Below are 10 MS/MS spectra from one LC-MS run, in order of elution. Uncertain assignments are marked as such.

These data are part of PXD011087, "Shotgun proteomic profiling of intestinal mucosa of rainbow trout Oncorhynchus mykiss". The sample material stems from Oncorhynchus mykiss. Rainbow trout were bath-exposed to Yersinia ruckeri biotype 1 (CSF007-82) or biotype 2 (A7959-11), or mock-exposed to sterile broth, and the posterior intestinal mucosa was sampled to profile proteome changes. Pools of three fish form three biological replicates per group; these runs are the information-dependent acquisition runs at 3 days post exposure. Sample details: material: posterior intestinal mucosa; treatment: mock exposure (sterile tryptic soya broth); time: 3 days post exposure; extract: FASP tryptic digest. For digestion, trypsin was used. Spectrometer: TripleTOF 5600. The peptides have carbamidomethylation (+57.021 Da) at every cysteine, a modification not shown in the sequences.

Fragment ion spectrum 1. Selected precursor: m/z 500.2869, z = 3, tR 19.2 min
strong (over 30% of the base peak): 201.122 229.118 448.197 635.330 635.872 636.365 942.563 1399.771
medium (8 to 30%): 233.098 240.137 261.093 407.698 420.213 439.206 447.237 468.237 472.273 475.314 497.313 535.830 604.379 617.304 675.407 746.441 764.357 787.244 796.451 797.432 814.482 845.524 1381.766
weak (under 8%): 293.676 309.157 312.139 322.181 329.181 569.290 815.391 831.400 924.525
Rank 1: VEAEKPVAAETVKK
Certainty: 0.99
Error: -0.9 ppm
Assigned peaks:
ion	m/z
a2	201.122
b2	229.118
AEK internal	329.181
y10 2+	535.830
PVAAET internal	569.290
y12 2+	635.872
y6	675.407
y7	746.441
y8	845.524
y9	942.563
y13-H2O	1381.766
y13	1399.771

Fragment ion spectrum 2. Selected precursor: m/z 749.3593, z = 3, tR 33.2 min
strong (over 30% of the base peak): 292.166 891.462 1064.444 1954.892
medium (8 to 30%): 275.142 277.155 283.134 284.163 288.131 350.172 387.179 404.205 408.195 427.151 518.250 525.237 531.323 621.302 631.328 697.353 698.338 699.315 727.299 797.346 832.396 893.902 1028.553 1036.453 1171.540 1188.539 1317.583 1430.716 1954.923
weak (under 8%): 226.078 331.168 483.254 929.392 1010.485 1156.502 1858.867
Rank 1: YKPANNQIECHPYLNQEK
Certainty: 0.90
Error: -1.1 ppm
Assigned peaks:
ion	m/z
b2-NH3	275.142
b2	292.166
y3-NH3	387.179
y3	404.205
y4	518.250
PANNQ internal	525.237
y5	631.328
y7	891.462
y14 2+	893.902
y8-H2O	1010.485
y9-NH3	1171.540
y9	1188.539
y10	1317.583
y16	1954.892

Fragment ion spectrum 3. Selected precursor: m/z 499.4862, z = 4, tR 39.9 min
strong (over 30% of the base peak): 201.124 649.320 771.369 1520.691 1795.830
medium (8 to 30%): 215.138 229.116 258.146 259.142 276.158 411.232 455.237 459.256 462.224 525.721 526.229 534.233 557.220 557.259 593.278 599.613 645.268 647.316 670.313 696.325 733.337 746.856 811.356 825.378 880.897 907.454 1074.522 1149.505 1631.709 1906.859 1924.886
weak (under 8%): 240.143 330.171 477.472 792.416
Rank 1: AQFDRDLVGRDEMGEEK
Certainty: 0.90
Error: -0.3 ppm
Assigned peaks:
ion	m/z
y2-H2O	258.146
y2	276.158
y4	462.224
y9 2+	525.721
FDRD internal	534.233
b6	733.337
y10	1149.505
y14-NH3	1631.709
y15	1795.830
y16-NH3	1906.859

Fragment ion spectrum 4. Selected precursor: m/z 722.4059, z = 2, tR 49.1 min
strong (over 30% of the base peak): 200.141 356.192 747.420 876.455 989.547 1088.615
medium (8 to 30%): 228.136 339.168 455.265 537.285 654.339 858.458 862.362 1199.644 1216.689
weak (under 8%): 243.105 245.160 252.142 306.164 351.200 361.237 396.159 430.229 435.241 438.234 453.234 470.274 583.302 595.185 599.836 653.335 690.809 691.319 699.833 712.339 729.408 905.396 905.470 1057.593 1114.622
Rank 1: NLQVIEPTTSTLK
Certainty: 0.90
Error: -0.6 ppm
Assigned peaks:
ion	m/z
a2	200.141
b2	228.136
b3-NH3	339.168
b3	356.192
y8-NH3 2+	430.229
b4-NH3	438.234
b4	455.265
y11-H2O 2+	599.836
y7-H2O	729.408
y7	747.420
y8-H2O	858.458
y8	876.455
y9	989.547
y10	1088.615
y11-NH3	1199.644
y11	1216.689

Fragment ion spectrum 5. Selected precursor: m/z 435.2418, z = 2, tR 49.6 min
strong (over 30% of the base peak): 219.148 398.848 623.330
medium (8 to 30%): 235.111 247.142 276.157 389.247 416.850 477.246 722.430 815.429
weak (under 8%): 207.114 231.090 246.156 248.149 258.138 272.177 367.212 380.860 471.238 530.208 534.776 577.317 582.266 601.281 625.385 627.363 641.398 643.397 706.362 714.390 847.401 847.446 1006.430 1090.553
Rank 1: FVSFIEK
Certainty: 0.60
Assigned peaks:
ion	m/z
a2	219.148
b2	247.142
y2	276.157
y3	389.247
y5	623.330

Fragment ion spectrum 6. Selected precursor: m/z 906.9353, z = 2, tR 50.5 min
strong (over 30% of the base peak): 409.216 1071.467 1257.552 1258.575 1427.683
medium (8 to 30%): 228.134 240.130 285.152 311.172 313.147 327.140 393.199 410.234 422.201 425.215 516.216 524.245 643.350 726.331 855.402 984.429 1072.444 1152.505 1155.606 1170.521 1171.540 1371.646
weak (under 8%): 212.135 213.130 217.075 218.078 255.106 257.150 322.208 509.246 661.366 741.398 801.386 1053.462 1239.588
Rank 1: GTVQGLSVSEETTDSFR
Certainty: 0.99
Error: +1.3 ppm
Assigned peaks:
ion	m/z
VQ internal	228.134
b3-H2O	240.130
y3	409.216
b5-H2O	425.215
y4	524.245
b7	643.350
y6	726.331
y8	984.429
y9-H2O	1053.462
y9	1071.467
y10-H2O	1152.505
y10	1170.521
b12-NH3	1171.540
y11	1257.552
y13	1427.683

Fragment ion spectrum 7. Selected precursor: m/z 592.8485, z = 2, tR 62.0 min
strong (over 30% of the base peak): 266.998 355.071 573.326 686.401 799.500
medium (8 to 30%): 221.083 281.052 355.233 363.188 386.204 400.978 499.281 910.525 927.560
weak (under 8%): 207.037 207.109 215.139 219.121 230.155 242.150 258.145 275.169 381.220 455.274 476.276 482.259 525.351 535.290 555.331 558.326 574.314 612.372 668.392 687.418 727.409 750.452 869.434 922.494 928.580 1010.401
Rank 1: SGLQLLPLSEK
Certainty: 0.99
Error: +1.0 ppm
Assigned peaks:
ion	m/z
LQ internal	242.150
b3	258.145
LQL internal	355.233
y3	363.188
b4	386.204
y8-H2O 2+	455.274
y4	476.276
b5-NH3	482.259
b5	499.281
y5	573.326
b6	612.372
y6-H2O	668.392
y6	686.401
y7	799.500
y8-NH3	910.525
y8	927.560

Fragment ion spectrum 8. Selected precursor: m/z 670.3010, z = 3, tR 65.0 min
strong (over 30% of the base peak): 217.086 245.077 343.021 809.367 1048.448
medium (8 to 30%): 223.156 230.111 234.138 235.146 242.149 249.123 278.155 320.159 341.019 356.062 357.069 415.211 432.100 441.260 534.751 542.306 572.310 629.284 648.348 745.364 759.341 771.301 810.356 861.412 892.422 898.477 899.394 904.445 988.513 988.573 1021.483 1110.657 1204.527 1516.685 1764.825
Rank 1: DEFTAFLHPEEYDHMK
Certainty: 0.90
Error: +6.9 ppm
Assigned peaks:
ion	m/z
b2	245.077
y2	278.155
FTA internal	320.159
y3	415.211
y13 2+	809.367
y8	1048.448
y12	1516.685
y14	1764.825

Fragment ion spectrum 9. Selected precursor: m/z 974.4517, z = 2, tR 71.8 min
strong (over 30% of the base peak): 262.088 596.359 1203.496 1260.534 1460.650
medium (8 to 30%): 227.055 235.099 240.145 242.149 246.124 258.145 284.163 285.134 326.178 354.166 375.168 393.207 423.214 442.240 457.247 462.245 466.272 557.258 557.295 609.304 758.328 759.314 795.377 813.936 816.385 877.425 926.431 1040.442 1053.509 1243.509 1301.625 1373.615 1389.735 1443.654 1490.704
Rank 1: TCLISLGYNMGEAEFSR
Certainty: 0.99
Error: +1.1 ppm
Assigned peaks:
ion	m/z
SLG internal	258.145
b2	262.088
b3	375.168
y5	609.304
y7	795.377
y9	1040.442
y10	1203.496
y11-NH3	1243.509
y11	1260.534
y12	1373.615
y13	1460.650

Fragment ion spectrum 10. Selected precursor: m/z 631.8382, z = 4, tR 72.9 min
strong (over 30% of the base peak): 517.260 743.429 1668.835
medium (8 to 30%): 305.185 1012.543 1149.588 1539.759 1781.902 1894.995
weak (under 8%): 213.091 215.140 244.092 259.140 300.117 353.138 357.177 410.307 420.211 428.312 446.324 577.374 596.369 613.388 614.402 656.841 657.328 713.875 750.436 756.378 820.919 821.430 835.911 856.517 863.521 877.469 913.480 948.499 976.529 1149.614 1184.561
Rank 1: KDQLGTNGVVHYINELLIPDSAK
Certainty: 0.90
Error: -3.8 ppm
Assigned peaks:
ion	m/z
DQ internal	244.092
PDS internal	300.117
y3	305.185
DQL internal	357.177
y4	420.211
y5	517.260
b12 2+	656.841
y7	743.429
y8	856.517
b9	913.480
b10	1012.543
b11	1149.614
b15	1668.835
b16	1781.902
b17	1894.995